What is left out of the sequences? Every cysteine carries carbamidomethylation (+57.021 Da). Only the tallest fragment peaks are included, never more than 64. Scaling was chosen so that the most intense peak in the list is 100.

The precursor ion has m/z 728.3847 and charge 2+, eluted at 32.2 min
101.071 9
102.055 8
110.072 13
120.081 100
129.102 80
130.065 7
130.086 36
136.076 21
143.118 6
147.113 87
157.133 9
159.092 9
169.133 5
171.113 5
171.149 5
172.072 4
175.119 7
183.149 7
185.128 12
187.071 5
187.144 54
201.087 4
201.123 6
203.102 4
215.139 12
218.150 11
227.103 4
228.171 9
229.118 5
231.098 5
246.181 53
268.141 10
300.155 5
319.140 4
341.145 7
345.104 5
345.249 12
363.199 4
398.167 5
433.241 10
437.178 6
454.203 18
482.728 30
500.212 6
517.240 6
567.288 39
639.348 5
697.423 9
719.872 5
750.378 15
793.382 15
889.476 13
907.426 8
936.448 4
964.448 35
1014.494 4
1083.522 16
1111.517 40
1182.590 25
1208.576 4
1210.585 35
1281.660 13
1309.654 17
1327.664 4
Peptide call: [Gln->pyro-Glu]-QRGELPENGFVVK, 0.99
Modified residues: cyclisation to pyroglutamate on the N-terminus; Molecular formula: C65H102N18O20; Share of listed intensity explained: 73%; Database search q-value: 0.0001; Source protein: Phosphoglucomutase (Cthe_1265, A3DEW8); Species: Acetivibrio thermocellus
Peak identities:
ion	m/z
Q immonium	101.071
E immonium	102.055
F immonium	120.081
y1-H2O	129.102
y1-NH3	130.086
y1	147.113
int(NG)	172.072
int(GE)	187.071
int(PE)	227.103
y2-H2O	228.171
y2	246.181
b2	268.141
int(GEL)	300.155
int(NGF)	319.140
int(PEN)	341.145
y3	345.249
int(PENG)	398.167
b4-NH3	437.178
b4	454.203
b9++	482.728
b5	567.288
parent-NH3++	719.872
b7	793.382
y8	889.476
b8	907.426
a9	936.448
b9	964.448
a10	1083.522
b10	1111.517
a11	1182.590
b11	1210.585
a12	1281.660
b12	1309.654

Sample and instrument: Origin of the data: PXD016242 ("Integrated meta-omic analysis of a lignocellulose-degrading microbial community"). Sample details: organism: SEM1b microbial consortium (Ruminiclostridium thermocellum, Coprothermobacter proteolyticus, Methanothermobacter thermautotrophicus and others); material: cells from culture; medium: spruce cellulose medium; time: 23 h. The digest was prepared with trypsin. Precursors were fragmented using HCD; instrument: Q Exactive.